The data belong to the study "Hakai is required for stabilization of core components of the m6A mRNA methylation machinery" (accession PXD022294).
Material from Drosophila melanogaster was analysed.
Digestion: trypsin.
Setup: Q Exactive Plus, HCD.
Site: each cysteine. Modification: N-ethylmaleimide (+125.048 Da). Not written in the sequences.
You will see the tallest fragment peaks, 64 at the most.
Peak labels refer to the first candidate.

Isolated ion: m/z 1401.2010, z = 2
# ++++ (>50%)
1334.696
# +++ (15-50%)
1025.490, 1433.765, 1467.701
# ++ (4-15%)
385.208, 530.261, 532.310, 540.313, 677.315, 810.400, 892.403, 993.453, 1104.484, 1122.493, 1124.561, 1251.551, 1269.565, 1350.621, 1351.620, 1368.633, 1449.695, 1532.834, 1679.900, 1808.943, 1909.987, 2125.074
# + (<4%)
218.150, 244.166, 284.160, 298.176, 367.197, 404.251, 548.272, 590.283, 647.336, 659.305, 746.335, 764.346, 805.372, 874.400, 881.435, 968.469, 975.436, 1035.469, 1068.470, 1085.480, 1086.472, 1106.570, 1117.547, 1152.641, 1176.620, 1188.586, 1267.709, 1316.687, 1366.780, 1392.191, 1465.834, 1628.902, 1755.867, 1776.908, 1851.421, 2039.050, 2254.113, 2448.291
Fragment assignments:
ion	m/z
y2	218.150
y4	404.251
y5	532.310
y6	647.336
y7	810.400
y8	881.435
y9	968.469
y10	1025.490
y11	1124.561
y13	1334.696
y14	1433.765
y15	1532.834
y16	1679.900
y17	1808.943
y18	1909.987
y20	2125.074
y21	2254.113
b3	284.160
b4	385.208
b5	548.272
b6	677.315
b7	764.346
b8	892.403
b9	993.453
b10	1122.493
b11	1269.565
b12	1368.633
b13	1467.701
b16	1776.908
y13-H2O	1316.687
b4-H2O	367.197
b5-H2O	530.261
b6-H2O	659.305
b7-H2O	746.335
b8-H2O	874.400
b9-H2O	975.436
b10-H2O	1104.484
b11-H2O	1251.551
b12-H2O	1350.621
b13-H2O	1449.695
precursor-H2O 2+	1392.191
int PVT	298.176
int PVTYE	590.283
b12-H2O isotope	1351.620
Putative peptide: SPVTYESQTQ[Deamidated]FVVPLVGSAYDQSVAK, 99%
Chemical formula: C126H193N29O43
Theoretical neutral mass: 2800.3807 Da
Share of listed intensity explained: 88%
Backbone bonds with an ion: 20 of 25
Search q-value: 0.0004
From protein: Hypoxia up-regulated protein 1 (Grp170, O46067)
Organism: Drosophila melanogaster